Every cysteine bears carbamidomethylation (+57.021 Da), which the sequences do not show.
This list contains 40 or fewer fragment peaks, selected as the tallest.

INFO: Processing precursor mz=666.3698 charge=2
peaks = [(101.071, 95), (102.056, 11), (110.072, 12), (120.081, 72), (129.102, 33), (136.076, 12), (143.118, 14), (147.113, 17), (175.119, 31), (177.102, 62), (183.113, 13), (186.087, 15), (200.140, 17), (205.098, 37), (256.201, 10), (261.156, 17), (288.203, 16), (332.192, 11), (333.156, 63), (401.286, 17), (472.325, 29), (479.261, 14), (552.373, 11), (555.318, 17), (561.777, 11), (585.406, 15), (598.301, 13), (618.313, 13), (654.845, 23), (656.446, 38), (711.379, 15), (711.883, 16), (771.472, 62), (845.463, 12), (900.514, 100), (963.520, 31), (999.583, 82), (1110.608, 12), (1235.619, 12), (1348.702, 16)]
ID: GFQVEDALALIR (confidence 99%)
Mods: none; Theoretical neutral mass: 1330.7245 Da; Mass error: +0.4 ppm; Matched intensity: 68%; Bonds covered: 10 of 11; Protein: RNA-binding protein PNO1 (PNO1, Q9NRX1); Taxon: Homo sapiens; Order taken from the database: G1-F2
Peaks accounted for:
| m/z | ion |
|---|---|
| 101.07 | Imm-Q |
| 102.06 | Imm-E |
| 120.08 | Imm-F |
| 175.12 | y1 |
| 177.10 | a2 |
| 205.10 | b2 |
| 288.20 | y2 |
| 333.16 | b3 |
| 401.29 | y3 |
| 472.33 | y4 |
| 555.32 | y10-18^2 |
| 585.41 | y5 |
| 656.45 | y6 |
| 771.47 | y7 |
| 900.51 | y8 |
| 999.58 | y9 |
| 1110.61 | y10-17 |

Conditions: The material is from Homo sapiens. Conditions of this sample: run type: fraction series; strain: Hep3B; material: cells; health: hepatocellular carcinoma; method: Q Exactive, data-dependent LC-MS/MS; fraction: fraction 14. Dissociation method: HCD.